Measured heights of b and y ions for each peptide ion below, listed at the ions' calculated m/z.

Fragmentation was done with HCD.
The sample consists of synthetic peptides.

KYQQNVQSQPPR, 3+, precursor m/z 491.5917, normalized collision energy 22
369.224 | 999 [y3]
584.315 | 859 [y5]
712.374 | 599 [y6]
662.326 | 440 [b5]
761.394 | 340 [b6]
331.666 | 290 [b5 2+]
381.201 | 270 [b6 2+]
497.283 | 260 [y4]
488.746 | 190 [b8 2+]
445.230 | 140 [b7 2+]
889.453 | 130 [b7]
420.224 | 120 [b3]
548.283 | 110 [b4]
356.690 | 100 [y6 2+]
185.116 | 90 [y3 2+]
552.775 | 90 [b9 2+]
527.275 | 80 [y9 2+]
292.661 | 50 [y5 2+]
406.225 | 50 [y7 2+]
175.119 | 40 [y1]
272.172 | 40 [y2]
292.166 | 40 [b2]
1104.543 | 40 [b9]
591.305 | 30 [y10 2+]
811.442 | 30 [y7]
976.485 | 30 [b8]
463.246 | 20 [y8 2+]
672.836 | 20 [y11 2+]
249.145 | 10 [y4 2+]

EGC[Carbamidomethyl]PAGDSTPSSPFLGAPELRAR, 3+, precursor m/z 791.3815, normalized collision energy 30
1013.521 | 999 [y20 2+]
929.476 | 589 [y18 2+]
749.412 | 450 [y14 2+]
843.452 | 410 [y16 2+]
964.995 | 220 [y19 2+]
347.102 | 200 [b3]
900.966 | 130 [y17 2+]
799.936 | 110 [y15 2+]
613.854 | 40 [y11 2+]
371.222 | 20 [y6 2+]
435.251 | 20 [y8 2+]
515.192 | 20 [b5]
515.341 | 20 [y4]
572.213 | 20 [b6]
657.370 | 20 [y12 2+]
700.886 | 20 [y13 2+]
869.495 | 10 [y8]

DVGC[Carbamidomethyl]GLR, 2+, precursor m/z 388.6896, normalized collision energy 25
562.277 | 999 [y5]
215.103 | 140 [b2]
345.224 | 70 [y3]
505.255 | 70 [y4]
175.119 | 20 [y1]
281.642 | 20 [y5 2+]
331.176 | 20 [y6 2+]
272.124 | 10 [b3]

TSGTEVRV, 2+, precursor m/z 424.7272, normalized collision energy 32
660.367 | 999 [y6]
747.400 | 410 [y7]
373.256 | 320 [y3]
189.087 | 220 [b2]
502.298 | 210 [y4]
603.346 | 190 [y5]
274.187 | 110 [y2]
246.108 | 20 [b3]
302.177 | 20 [y5 2+]
366.188 | 20 [b7 2+]
118.086 | 10 [y1]

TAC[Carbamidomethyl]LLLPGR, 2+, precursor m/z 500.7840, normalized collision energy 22
414.742 | 999 [y7 2+]
555.361 | 779 [y5]
442.277 | 669 [y4]
329.193 | 649 [y3]
668.445 | 450 [y6]
828.476 | 410 [y7]
333.123 | 260 [b3]
559.291 | 230 [b5]
446.207 | 200 [b4]
672.375 | 170 [b6]
173.092 | 150 [b2]
450.260 | 60 [y8 2+]

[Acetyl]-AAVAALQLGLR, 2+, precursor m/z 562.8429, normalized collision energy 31
841.525 | 999 [y8]
284.160 | 669 [b3]
770.488 | 649 [y7]
355.198 | 539 [b4]
426.235 | 420 [b5]
699.451 | 420 [y6]
586.367 | 340 [y5]
185.092 | 290 [b2]
345.224 | 250 [y3]
458.309 | 220 [y4]
288.203 | 120 [y2]
539.319 | 110 [b6]
175.119 | 90 [y1]
940.594 | 50 [y9]
470.801 | 40 [y9 2+]
780.461 | 30 [b8]
350.229 | 20 [y6 2+]
421.266 | 20 [y8 2+]
667.377 | 10 [b7]

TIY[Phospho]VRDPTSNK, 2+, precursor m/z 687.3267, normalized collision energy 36
828.365 | 999 [b6]
546.288 | 549 [y5]
1159.514 | 370 [y9]
147.113 | 290 [y1]
458.169 | 290 [b3]
215.139 | 270 [b2]
348.188 | 270 [y3]
261.156 | 260 [y2]
713.338 | 190 [b5]
916.485 | 180 [y8]
817.416 | 120 [y7]
1227.541 | 120 [b10]
580.261 | 90 [y9 2+]
449.235 | 70 [y4]
636.803 | 60 [y10 2+]
557.237 | 50 [b4]
1026.466 | 50 [b8]
331.161 | 40 [y6 2+]
661.315 | 40 [y6]
925.418 | 30 [b7]
1113.498 | 30 [b9]

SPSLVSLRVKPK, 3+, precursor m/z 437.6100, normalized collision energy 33
563.869 | 999 [y10 2+]
244.166 | 430 [y2]
185.092 | 320 [b2]
463.811 | 310 [y8 2+]
520.353 | 280 [y9 2+]
827.546 | 240 [y7]
926.615 | 170 [y8]
612.395 | 120 [y11 2+]
414.277 | 100 [y7 2+]
147.113 | 80 [y1]
272.124 | 30 [b3]
627.430 | 30 [y5]
740.514 | 30 [y6]
372.261 | 20 [y3]
1126.731 | 20 [y10]
370.761 | 10 [y6 2+]
471.329 | 10 [y4]
1039.699 | 10 [y9]

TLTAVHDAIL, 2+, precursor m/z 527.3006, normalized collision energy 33
809.415 | 999 [b8]
215.139 | 919 [b2]
132.102 | 779 [y1]
839.462 | 679 [y8]
568.309 | 460 [y5]
738.378 | 420 [b7]
922.499 | 240 [b9]
245.186 | 160 [y2]
316.187 | 120 [b3]
667.377 | 110 [y6]
623.351 | 100 [b6]
387.224 | 60 [b4]
486.292 | 60 [b5]
405.211 | 50 [b8 2+]
369.693 | 40 [b7 2+]

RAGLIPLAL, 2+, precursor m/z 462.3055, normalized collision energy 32
511.335 | 999 [b5]
721.472 | 500 [b7]
132.102 | 220 [y1]
203.139 | 210 [y2]
792.509 | 200 [b8]
304.698 | 130 [b6 2+]
398.251 | 110 [b4]
413.276 | 70 [y4]
608.388 | 20 [b6]
256.171 | 10 [b5 2+]